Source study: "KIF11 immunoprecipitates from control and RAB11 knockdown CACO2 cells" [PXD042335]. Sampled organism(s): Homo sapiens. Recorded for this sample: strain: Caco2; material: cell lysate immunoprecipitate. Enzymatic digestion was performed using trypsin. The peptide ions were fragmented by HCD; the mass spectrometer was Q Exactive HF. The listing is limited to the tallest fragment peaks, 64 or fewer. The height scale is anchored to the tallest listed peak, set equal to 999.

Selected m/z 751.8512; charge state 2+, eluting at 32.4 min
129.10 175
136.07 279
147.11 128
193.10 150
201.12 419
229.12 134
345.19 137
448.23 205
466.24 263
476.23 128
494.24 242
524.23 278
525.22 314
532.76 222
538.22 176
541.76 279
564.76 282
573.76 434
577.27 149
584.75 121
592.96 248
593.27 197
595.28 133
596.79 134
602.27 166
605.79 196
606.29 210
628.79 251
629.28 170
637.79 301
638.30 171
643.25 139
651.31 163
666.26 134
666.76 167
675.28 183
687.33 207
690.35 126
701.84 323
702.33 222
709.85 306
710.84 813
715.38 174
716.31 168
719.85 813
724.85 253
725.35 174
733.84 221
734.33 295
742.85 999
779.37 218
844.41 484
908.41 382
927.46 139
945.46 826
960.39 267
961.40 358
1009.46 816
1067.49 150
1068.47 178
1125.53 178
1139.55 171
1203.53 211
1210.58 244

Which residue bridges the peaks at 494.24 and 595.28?
Gap of 101.04 observed, consistent with residue mass 101.05 for threonine (T).

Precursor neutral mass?
It is 1501.688 Da, since (m/z − 1.00728) × 2 gives that value.

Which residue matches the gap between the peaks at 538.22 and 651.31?
Observed 113.09, residue mass 113.08, matched to leucine or isoleucine (L/I).

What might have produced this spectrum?
EVAGHTEQLQ(deam)M(ox)SR
Probability: 95%
Alternatives: n/a

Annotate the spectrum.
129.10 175 unassigned
136.07 279 unassigned
147.11 128 unassigned
193.10 150 unassigned
201.12 419 a2
229.12 134 b2
345.19 137 y3-CH4SO
448.23 205 unassigned
466.24 263 a5
476.23 128 b5-H2O
494.24 242 b5
524.23 278 unassigned
525.22 314 unassigned
532.76 222 unassigned
538.22 176 y4
541.76 279 y9-CH4SO 2+
564.76 282 y9-H2O 2+
573.76 434 y9 2+
577.27 149 b6-H2O
584.75 121 unassigned
592.96 248 unassigned
593.27 197 y10-H2O 2+
595.28 133 b6
596.79 134 unassigned
602.27 166 y10 2+
605.79 196 y11-CH4SO 2+
606.29 210 unassigned
628.79 251 y11-H2O 2+
629.28 170 y11-NH3 2+
637.79 301 y11 2+
638.30 171 unassigned
643.25 139 unassigned
651.31 163 y5
666.26 134 unassigned
666.76 167 unassigned
675.28 183 unassigned
687.33 207 y12 2+
690.35 126 unassigned
701.84 323 unassigned
702.33 222 unassigned
709.85 306 unassigned
710.84 813 unassigned
715.38 174 unassigned
716.31 168 unassigned
719.85 813 parent-CH4SO 2+
724.85 253 unassigned
725.35 174 unassigned
733.84 221 unassigned
734.33 295 unassigned
742.85 999 parent-H2O 2+
779.37 218 y6
844.41 484 y7-CH4SO
908.41 382 y7
927.46 139 unassigned
945.46 826 y8-CH4SO
960.39 267 unassigned
961.40 358 unassigned
1009.46 816 y8
1067.49 150 unassigned
1068.47 178 unassigned
1125.53 178 unassigned
1139.55 171 unassigned
1203.53 211 y10
1210.58 244 y11-CH4SO

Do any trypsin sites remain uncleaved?
None present.